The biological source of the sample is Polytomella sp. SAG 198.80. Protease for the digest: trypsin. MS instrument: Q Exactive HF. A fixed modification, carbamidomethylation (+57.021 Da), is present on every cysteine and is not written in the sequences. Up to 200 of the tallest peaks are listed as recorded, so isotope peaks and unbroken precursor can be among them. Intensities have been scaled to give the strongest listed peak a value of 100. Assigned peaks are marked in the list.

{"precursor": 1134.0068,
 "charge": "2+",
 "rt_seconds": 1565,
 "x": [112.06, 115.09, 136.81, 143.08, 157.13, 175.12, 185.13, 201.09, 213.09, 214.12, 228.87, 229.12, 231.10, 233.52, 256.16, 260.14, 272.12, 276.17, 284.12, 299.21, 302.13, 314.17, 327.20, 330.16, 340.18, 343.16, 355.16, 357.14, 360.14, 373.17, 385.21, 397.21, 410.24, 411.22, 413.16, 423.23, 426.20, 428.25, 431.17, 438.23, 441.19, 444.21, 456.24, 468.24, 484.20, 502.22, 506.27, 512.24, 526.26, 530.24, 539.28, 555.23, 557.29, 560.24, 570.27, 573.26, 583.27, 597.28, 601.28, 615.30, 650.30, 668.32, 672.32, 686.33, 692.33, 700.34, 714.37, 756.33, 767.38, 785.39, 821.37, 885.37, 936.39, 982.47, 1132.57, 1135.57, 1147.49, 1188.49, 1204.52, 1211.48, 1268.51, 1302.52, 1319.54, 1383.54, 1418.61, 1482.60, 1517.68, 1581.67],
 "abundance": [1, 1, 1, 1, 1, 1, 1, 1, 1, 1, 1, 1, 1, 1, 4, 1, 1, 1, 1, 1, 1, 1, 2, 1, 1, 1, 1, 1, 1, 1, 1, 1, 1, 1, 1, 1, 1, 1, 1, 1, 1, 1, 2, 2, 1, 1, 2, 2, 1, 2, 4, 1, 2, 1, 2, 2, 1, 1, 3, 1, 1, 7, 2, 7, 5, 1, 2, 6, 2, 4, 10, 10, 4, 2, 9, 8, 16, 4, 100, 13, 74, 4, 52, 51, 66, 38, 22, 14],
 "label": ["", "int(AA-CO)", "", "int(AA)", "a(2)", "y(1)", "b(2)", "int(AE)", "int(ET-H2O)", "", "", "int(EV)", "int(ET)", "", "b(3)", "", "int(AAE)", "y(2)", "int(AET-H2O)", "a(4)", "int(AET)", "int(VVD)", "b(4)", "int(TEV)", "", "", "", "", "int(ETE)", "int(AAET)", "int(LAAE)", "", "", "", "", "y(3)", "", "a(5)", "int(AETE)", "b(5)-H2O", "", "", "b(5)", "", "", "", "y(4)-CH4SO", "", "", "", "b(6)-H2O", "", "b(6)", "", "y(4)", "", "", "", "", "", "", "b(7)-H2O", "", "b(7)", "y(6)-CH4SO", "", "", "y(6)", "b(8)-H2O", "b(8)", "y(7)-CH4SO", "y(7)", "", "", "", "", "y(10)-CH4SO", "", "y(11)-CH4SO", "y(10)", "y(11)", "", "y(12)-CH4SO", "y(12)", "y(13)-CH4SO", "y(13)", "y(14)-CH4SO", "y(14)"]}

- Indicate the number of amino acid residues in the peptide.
  Number of residues: 21.

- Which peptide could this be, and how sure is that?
  ALAAETEVVDGPNDEGEM[+15.9949]FTR
P(correct): 0.99